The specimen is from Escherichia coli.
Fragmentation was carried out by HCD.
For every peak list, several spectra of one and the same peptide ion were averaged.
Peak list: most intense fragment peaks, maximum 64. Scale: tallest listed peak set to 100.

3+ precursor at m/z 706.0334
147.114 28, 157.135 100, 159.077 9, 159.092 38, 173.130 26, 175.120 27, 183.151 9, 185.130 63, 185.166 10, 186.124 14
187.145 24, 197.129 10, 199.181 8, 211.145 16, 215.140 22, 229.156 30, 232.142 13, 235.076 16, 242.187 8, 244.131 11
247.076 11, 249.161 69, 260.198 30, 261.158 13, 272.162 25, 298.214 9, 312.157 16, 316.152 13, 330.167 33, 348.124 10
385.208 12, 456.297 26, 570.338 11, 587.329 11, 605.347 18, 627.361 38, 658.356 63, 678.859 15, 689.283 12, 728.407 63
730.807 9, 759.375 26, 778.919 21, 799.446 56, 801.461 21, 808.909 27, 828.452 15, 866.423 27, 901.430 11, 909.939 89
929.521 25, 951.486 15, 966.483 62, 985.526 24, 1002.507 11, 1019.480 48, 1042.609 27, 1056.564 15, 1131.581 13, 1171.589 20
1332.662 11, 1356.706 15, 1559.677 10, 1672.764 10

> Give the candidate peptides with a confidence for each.
LTDMVTVGKDAWATGNPALR (secure, 99%)

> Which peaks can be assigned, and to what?
728.407 -> y7, 799.446 -> y8, 159.092 -> immonium W, 627.361 -> y6, 330.167 -> b3, 175.120 -> y1, 456.297 -> y4, 187.145 -> a2, 985.526 -> y9, 215.140 -> b2, 778.919 -> y15 2+, 1171.589 -> y11, 312.157 -> b3-H2O, 951.486 -> y18 2+, 1356.706 -> y13, 828.452 -> y16 2+, 678.859 -> y13 2+, 1056.564 -> y10, 1131.581 -> b11, 570.338 -> y5, 197.129 -> b2-H2O, 348.124 -> internal TDM

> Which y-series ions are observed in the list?
y1, y4, y5, y6, y7, y8, y9, y10, y11, y13, y15, y16 and y18.

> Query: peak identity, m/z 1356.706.
m/z 1356.706 is due to y13, that is, the last 13 residues (GKDAWATGNPALR), charge 1+.